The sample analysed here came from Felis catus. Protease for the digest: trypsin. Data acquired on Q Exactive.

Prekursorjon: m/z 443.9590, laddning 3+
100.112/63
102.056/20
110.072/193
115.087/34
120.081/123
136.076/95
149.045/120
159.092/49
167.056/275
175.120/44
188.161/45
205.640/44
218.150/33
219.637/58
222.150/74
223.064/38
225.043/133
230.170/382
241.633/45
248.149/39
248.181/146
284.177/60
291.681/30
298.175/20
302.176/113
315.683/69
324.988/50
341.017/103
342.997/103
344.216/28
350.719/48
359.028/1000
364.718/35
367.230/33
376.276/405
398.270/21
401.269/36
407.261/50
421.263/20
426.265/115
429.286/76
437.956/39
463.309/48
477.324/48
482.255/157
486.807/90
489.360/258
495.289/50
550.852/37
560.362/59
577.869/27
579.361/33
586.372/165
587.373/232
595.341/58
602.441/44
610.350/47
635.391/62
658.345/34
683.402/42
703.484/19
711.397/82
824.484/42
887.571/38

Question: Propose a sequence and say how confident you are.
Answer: [TMT6plex]-GRPSTILK[TMT6plex] [99%]

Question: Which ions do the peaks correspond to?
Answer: b2 2+ = 222.150; whole tag = 230.170; b5 2+ = 364.718; y1 = 376.276; b6 2+ = 421.263; b2-NH3 = 426.265; prec-H2O 3+ = 437.956; y2 = 489.360; y3 = 602.441; b4-NH3 = 610.350; y4 = 703.484; b5-NH3 = 711.397; b6-NH3 = 824.484; y6 = 887.571

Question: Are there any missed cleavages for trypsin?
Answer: Zero.

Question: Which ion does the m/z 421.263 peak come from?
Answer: m/z 421.263 is labelled b6 2+, which refers to the first 6 residues (GRPSTI), charge 2+.

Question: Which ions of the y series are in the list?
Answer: y1, y2, y3, y4 and y6.

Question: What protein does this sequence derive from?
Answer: Coagulation factor X (F10, A0ABI7Y8P5), residues 374 to 381.